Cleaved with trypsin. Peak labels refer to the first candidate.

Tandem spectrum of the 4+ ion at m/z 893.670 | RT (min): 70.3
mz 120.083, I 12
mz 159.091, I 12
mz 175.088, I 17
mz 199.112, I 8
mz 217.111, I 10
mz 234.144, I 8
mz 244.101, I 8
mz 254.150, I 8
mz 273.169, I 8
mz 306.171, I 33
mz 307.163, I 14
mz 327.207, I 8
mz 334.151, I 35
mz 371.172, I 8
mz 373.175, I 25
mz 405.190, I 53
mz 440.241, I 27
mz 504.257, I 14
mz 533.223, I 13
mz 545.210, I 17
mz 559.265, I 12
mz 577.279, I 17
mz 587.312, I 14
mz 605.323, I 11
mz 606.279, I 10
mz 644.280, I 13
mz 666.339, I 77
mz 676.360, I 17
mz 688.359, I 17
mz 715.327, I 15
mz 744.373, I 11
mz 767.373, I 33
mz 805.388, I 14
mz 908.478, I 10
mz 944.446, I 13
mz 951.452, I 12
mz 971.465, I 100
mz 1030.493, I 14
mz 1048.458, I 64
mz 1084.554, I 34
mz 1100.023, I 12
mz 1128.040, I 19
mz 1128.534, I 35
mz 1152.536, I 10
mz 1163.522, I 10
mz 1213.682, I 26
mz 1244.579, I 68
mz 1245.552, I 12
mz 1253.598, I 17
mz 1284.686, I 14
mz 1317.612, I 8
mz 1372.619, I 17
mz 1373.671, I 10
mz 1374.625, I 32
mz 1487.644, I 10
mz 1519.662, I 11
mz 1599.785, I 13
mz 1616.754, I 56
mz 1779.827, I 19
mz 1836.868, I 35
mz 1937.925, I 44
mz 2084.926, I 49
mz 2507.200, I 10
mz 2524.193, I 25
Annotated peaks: 120.083 Imm-F, 159.091 Imm-W, 306.171 a2, 334.151 b2, 405.190 b3, 440.241 y3, 504.257 b4, 533.223 int. PFQC(cam), 587.312 b5-H2O, 605.323 b5, 666.339 y5, 676.360 b6, 767.373 y6, 805.388 b7, 971.465 y8, 1030.493 b9-H2O, 1048.458 b9, 1084.554 y9, 1128.040 y19++, 1128.534 b10-NH3, 1163.522 y20++, 1244.579 y10, 1253.598 y22-H2O++, 1317.612 b12, 1372.619 y11, 1374.625 b13, 1519.662 y12, 1599.785 y13-NH3, 1616.754 y13, 1779.827 y14, 1836.868 y15, 1937.925 y16, 2084.926 y17, 2507.200 y22-NH3, 2524.193 y22
Plausible peptides:
1) FWAVTAENEPTAGLFTGYPFQC(cam)LGFTPEHQR (near certain, 99%)
Mods: carbamidomethylation on C22
Calculated mass: 3570.6667 Da
Intensity explained: 74%
Stretches of unproven order: F1-W2, N8-E9, P10-T11, G24-F25, P27-E28, H29-R31